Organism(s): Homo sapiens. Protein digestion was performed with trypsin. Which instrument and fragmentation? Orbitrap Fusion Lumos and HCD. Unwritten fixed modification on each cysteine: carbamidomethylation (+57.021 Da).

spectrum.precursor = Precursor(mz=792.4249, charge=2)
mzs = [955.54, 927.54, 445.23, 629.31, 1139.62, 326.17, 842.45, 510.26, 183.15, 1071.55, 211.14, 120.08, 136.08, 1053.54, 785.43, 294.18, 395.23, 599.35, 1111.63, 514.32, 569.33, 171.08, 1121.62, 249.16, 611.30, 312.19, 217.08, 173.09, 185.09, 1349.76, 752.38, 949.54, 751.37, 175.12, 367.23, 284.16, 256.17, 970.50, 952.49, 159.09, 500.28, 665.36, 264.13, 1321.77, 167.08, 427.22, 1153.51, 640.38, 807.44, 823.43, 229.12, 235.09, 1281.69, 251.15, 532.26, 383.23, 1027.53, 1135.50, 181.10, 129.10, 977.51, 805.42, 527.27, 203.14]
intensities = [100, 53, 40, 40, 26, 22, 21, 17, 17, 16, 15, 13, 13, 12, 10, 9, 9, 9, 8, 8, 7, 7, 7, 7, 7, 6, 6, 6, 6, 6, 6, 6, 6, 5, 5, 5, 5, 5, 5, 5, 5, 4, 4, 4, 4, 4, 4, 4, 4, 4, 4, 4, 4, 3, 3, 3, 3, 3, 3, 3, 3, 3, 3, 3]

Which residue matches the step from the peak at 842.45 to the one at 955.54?
Delta = 113.09; match: leucine or isoleucine (L/I) (residue mass 113.08).

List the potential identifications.
#1 RITEVWGIPSPIDT (confidence 0.99)

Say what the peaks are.
* 159.09 = imm(W)
* 167.08 = internal PS-18
* 183.15 = internal IP-28
* 185.09 = internal PS
* 211.14 = internal IP
* 217.08 = y2-18
* 229.12 = internal EV
* 235.09 = y2
* 326.17 = internal PID
* 395.23 = internal IPSP
* 427.22 = y4-18
* 445.23 = y4
* 500.28 = b4
* 510.26 = internal PSPID
* 532.26 = y5
* 599.35 = b5
* 611.30 = y6-18
* 629.31 = y6
* 785.43 = b6
* 842.45 = b7
* 927.54 = a8
* 955.54 = b8
* 1111.63 = a10
* 1121.62 = b10-18
* 1139.62 = b10
* 1321.77 = a12
* 1349.76 = b12

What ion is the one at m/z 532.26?
The peak at m/z 532.26 is the ion y5, which here means the last 5 residues (SPIDT), charge 1+.

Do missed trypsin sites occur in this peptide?
1 altogether: after R1.

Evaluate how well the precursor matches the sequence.
Computed m/z 792.4250, giving -0.2 ppm error.